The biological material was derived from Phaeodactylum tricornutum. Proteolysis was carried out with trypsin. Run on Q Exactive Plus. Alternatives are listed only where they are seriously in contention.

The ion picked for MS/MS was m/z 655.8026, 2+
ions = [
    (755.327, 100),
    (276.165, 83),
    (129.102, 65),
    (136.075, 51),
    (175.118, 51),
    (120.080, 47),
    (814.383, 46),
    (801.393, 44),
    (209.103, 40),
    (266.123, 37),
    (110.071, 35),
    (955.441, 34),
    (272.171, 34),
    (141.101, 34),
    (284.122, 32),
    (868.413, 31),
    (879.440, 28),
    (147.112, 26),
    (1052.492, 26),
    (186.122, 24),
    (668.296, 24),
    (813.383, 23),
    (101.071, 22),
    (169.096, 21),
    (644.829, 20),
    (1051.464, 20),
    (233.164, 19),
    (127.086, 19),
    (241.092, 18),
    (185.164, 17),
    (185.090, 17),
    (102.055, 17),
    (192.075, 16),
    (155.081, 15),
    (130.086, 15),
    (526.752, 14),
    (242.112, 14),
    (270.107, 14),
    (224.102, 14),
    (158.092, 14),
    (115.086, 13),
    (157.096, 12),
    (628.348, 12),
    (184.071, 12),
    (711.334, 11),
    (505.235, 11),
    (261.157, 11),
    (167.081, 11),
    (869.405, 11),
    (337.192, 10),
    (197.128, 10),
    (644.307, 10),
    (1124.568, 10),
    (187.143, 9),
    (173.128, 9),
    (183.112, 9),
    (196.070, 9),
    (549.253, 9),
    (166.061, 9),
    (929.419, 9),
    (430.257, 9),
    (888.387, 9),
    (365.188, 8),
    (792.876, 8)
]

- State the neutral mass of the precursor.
  The neutral mass is 1309.591 Da, from (m/z − 1.00728) × 2.

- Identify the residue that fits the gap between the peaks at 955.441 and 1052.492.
  Here the gap is 97.051, a match for proline (P) with its residue mass of 97.053.

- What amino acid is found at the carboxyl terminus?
  R, arginine.

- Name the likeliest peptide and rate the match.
  GGSGPSLSYNDTR (prob. 99%)

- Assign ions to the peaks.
    136.08 imm Y
  158.09 y1-NH3
  175.12 y1
  184.07 b3-H2O
  224.10 SGP-H2O internal
  241.09 b4-H2O
  242.11 SGP internal
  276.17 y2
  505.24 y4
  526.75 y9++
  668.30 y5
  755.33 y6
  868.41 y7
  955.44 y8
  1052.49 y9

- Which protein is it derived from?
  Uncharacterized protein (PHATRDRAFT_46022, B7FZT0), residues 20 to 32.

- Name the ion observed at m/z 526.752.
  The signal at m/z 526.752 corresponds to y9++, namely the last 9 residues (PSLSYNDTR), charge 2+.

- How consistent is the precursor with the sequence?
  Calc. m/z 655.8022, error +0.6 ppm.